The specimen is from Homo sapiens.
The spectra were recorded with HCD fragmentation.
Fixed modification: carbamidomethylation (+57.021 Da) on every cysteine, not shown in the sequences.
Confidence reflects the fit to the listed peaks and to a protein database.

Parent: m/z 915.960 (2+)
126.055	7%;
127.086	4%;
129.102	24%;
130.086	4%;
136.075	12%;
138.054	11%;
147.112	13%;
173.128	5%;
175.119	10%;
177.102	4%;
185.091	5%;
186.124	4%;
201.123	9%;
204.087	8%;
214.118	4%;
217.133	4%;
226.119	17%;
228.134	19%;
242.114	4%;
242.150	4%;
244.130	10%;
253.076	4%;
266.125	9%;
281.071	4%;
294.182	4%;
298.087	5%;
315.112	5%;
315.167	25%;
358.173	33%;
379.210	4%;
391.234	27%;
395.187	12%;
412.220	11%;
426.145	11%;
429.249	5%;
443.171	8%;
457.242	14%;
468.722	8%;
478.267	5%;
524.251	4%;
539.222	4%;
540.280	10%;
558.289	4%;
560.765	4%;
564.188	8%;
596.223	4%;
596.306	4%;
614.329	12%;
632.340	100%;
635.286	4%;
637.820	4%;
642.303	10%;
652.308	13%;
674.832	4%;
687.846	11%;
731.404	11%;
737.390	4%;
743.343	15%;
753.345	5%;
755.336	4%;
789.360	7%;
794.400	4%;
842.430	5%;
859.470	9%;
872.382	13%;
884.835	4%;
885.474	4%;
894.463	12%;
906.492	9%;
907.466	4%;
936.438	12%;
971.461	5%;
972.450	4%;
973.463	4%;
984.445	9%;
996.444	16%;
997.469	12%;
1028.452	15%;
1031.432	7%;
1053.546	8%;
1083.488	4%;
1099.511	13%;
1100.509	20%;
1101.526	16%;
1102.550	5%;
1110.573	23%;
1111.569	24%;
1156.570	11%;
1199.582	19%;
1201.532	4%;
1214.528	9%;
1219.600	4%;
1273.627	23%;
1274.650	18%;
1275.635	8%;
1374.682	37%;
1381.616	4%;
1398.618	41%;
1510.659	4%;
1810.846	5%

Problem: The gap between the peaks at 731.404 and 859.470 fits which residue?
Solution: Subtraction gives 128.066, which matches the residue mass of glutamine (Q) (128.059).

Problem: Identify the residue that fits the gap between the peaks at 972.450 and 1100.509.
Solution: It works out to 128.059, which fits glutamine (Q) (residue mass 128.059).

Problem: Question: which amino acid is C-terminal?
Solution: That is lysine (K).

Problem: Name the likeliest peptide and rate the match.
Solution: [+43.0058]-SLNVTYGGHQVPGSPFK
Match confidence: firm

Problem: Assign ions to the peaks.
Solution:
mz,ion
632.34,y6
1374.68,y13
358.17,b3
391.23,y3
315.17,internal NVT
129.10,y1-H2O
1111.57,y11 M+1
1110.57,y11
1273.63,y12
1100.51,b10
228.13,internal LN
1199.58,b11
226.12,b2-H2O
457.24,b4
147.11,y1
136.08,Y immonium
614.33,y6-H2O
687.85,y13^2
731.40,y7
244.13,b2
540.28,b5-H2O
859.47,y8
201.12,internal VT
266.13,internal HQ
1053.55,y10
185.09,internal SP
478.27,y4
429.25,a4
173.13,internal VT-CO
186.12,internal NV-CO
1083.49,b10-NH3
558.29,b5
972.45,b9
130.09,y1-NH3
794.40,y15^2
214.12,internal NV
294.18,y2
242.11,internal PGS